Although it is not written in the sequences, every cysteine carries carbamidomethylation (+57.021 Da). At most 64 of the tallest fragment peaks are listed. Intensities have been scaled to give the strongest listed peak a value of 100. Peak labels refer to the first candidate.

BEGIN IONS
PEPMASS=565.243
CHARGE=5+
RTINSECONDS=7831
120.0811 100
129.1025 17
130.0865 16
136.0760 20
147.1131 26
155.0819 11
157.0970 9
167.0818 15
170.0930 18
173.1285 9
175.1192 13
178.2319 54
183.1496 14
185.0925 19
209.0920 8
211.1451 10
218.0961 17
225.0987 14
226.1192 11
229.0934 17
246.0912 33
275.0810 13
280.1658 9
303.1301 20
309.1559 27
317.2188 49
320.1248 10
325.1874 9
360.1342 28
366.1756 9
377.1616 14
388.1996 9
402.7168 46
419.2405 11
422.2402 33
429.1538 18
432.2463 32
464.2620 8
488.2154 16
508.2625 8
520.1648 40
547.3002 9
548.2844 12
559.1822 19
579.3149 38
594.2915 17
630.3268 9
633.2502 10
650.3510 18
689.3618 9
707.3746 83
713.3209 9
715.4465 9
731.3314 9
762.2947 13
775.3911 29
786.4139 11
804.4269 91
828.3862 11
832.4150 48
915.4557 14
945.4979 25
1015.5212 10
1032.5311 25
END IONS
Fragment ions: 147.1131 is y1 +K, 317.2188 is y3 +GL, 432.2463 is y4 +D, 579.3149 is y5 +F, 650.3510 is y6 +A, 707.3746 is y7 +G, 804.4269 is y8 +P, 402.7168 is y8++, 246.0912 is b2 +NM, 360.1342 is b3 +N, 520.1648 is b4 +C, 633.2502 is b5 +I, 129.1025 is y1-H2O, 130.0865 is y1-NH3, 689.3618 is y7-H2O, 786.4139 is y8-H2O, 915.4557 is y9-H2O, 218.0961 is a2, 155.0819 is PG internal, 183.1496 is PL-CO internal, 211.1451 is PL internal, 226.1192 is PGA internal, 229.0934 is GGN internal, 275.0810 is NC internal, 320.1248 is FDG internal, 325.1874 is NPL internal, 488.2154 is PGAFD internal, 120.0811 is imm. F
Proposed sequence: NMNCIEMGGNPLENSGFEPGAFDGLK with an aluminium ion in place of three protons (+23.958 Da) (unlocalised)
Posterior probability: 40%
Also possible: something unlisted (confidence 60%)
Precursor neutral mass: 2821.179 Da

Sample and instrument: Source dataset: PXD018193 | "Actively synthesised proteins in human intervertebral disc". This sample is of Homo sapiens origin. The study examines newly synthesised proteins in human intervertebral disc tissue to compare young (scoliosis surgery) and aged degenerated discs. Nucleus pulposus and annulus fibrosus explants were cultured ex vivo with heavy arginine and lysine so that only newly made proteins carry the label. Recorded for this sample: material: annulus fibrosus; clinical group: adolescent idiopathic scoliosis (young, non-degenerated); treatment: ex vivo explant culture with heavy arginine and lysine in hypoxia (1% oxygen); time: 7 days; medium: arginine- and lysine-free alpha-MEM with 10% dialysed FBS, Arg6 and Lys4. Digestion: trypsin. These are HCD spectra acquired on Orbitrap Fusion Lumos.